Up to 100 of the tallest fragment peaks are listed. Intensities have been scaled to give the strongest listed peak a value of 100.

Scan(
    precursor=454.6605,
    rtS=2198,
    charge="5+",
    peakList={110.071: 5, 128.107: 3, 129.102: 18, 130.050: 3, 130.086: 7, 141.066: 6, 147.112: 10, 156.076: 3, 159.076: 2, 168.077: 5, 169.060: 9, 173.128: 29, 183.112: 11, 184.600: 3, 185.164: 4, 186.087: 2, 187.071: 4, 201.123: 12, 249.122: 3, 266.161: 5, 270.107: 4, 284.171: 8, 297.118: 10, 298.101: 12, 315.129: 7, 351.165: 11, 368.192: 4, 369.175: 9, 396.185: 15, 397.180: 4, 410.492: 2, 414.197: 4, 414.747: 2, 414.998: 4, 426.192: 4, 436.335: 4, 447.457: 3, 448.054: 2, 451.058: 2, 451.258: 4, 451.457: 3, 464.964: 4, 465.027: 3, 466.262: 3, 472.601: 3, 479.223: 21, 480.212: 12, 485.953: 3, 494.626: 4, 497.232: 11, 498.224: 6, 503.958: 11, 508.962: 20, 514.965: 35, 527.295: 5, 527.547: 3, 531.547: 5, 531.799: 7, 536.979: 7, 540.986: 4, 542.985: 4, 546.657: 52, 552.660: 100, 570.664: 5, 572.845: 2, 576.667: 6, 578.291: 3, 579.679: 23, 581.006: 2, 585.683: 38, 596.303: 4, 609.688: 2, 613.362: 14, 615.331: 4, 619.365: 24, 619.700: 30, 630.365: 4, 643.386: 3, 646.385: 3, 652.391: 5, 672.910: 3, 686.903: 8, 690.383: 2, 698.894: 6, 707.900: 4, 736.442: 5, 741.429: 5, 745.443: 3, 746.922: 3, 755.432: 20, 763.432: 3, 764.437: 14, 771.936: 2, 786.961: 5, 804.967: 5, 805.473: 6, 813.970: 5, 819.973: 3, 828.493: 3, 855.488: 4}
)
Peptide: QGEVTVLSVGRFRVTKVEHK (confident)
Modifications: none; Molecular formula: C100H169N31O29; Precursor mass error: -1.8 ppm; Explained intensity: 52%; Bonds covered: 10 of 19; Species: Homo sapiens; Residues whose order the peaks leave open: Q1-G2, V9-V14, T15-E18
Peak assignments: 110.071 imm(H), 129.102 y1-18, 130.086 y1-17, 147.112 y1, 159.076 internal GE-28, 168.077 b2-18, 169.060 b2-17, 173.128 internal VT-28, 183.112 internal VT-18, 186.087 b2, 187.071 internal GE, 201.123 internal VT, 266.161 y2-18, 284.171 y2, 297.118 b3-18, 298.101 b3-17, 315.129 b3, 396.185 b4-18, 414.197 b4, 451.058 precursor-18^5, 451.258 precursor-17^5, 451.457 precursor-17^5 iso1, 485.953 y12^3, 497.232 b5-18, 514.965 y13^3, 552.660 y14^3, 585.683 y15^3, 596.303 b6-18, 619.365 y16^3, 619.700 y16^3 iso1, 652.391 y17^3, 741.429 y6, 763.432 y13-17^2, 819.973 y14-17^2, 828.493 y14^2

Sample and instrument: The sample was obtained from Homo sapiens. The protein sample was treated with trypsin for digestion. Which fragmentation method? HCD.